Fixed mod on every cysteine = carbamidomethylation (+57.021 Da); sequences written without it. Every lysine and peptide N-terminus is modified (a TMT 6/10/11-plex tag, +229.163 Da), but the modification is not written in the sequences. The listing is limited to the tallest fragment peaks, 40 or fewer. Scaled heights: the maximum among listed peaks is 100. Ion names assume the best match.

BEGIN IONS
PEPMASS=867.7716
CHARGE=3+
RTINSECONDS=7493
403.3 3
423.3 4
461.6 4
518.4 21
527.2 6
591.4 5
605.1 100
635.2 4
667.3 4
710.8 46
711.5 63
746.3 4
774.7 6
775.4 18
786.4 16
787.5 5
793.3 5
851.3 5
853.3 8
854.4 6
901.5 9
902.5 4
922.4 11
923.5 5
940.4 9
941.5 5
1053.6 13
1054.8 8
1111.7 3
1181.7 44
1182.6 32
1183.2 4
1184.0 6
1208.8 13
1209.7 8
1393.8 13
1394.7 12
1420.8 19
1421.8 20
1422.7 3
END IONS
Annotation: {"605.1": "y11^2", "667.3": "b3", "710.8": "y13^2", "746.3": "b10^2", "775.4": "y14^2", "786.4": "y7", "787.5": "y7+i", "851.3": "b12^2", "853.3": "b4", "901.5": "y8", "902.5": "y8+i", "922.4": "b5-18", "940.4": "b5", "941.5": "b5+i", "1053.6": "b6", "1054.8": "b6+i", "1111.7": "y10", "1181.7": "b7", "1182.6": "b7+i", "1208.8": "y11", "1209.7": "y11+i", "1393.8": "b9", "1394.7": "b9+i", "1420.8": "y13", "1421.8": "y13+i"}
Peptide: NCYWSIQPDPPIDPATQTIR (prob. 0.90)
Backbone bonds with an ion: 9 of 19
Species: Paratrimastix pyriformis

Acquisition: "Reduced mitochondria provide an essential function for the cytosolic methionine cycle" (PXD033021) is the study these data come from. The sample was obtained from Paratrimastix pyriformis. Sample details: material: cells; tmt channels: differential centrifugation subcellular fractions (LOPIT). Enzymatic digestion was performed using trypsin. Spectra were recorded on Orbitrap Fusion using CID fragmentation. Expect fragment mass errors of up to 0.5 m/z.